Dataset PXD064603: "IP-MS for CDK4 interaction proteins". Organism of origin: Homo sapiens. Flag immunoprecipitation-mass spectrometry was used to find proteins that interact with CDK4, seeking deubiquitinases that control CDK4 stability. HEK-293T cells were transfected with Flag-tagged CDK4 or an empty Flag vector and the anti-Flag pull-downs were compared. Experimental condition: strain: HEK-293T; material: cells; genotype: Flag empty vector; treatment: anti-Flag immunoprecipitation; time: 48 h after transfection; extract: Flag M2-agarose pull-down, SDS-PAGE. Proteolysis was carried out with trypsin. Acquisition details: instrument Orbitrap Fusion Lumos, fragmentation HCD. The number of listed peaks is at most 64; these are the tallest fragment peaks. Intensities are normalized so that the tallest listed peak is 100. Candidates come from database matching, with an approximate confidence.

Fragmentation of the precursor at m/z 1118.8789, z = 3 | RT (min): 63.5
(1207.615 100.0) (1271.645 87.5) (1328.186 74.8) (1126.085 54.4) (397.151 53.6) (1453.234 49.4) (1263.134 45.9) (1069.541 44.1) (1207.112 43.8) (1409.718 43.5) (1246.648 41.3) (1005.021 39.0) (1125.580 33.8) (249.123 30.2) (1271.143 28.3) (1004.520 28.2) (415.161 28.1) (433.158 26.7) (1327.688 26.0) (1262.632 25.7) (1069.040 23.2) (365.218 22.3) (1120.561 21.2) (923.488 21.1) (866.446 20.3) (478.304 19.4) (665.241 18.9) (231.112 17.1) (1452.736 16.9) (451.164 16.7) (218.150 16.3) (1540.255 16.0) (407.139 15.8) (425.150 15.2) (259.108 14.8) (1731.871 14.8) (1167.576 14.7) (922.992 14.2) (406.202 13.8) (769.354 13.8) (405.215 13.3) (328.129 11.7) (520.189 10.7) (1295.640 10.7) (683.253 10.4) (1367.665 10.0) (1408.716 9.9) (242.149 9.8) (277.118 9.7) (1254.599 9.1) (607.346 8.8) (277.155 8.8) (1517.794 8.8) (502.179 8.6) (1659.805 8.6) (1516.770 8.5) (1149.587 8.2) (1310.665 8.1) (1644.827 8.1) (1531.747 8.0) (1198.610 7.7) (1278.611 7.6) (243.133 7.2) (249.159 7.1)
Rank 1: EFC(+71.04)SYLQYLEYLSQNRPPPNAYELFAK (0.90)
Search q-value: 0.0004
Source protein: Protein arginine N-methyltransferase 5 (PRMT5, O14744)
Neutral mass: 3353.615 Da
Fragment matches: 218.150 y2, 249.123 a2, 259.108 b2-H2O, 277.118 b2, 365.218 y3, 405.215 int YLQ, 407.139 int C(+71.04)SY-H2O, 425.150 int C(+71.04)SY, 433.158 b3-H2O, 451.164 b3, 478.304 y4, 520.189 b4-H2O, 607.346 y5, 683.253 b5-H2O, 866.446 y15++, 922.992 y16++, 923.488 y16++ isotope, 1004.520 y17++, 1005.021 y17++ isotope, 1069.040 y18++, 1069.541 y18++ isotope, 1125.580 y19++, 1126.085 y19++ isotope, 1149.587 y10, 1198.610 y20-NH3++, 1207.112 y20++, 1207.615 y20++ isotope, 1246.648 y11, 1262.632 y21-NH3++, 1263.134 y21-NH3++ isotope, 1271.143 y21++, 1327.688 y22++, 1328.186 y22++ isotope, 1452.736 y24++, 1453.234 y24++ isotope, 1731.871 y15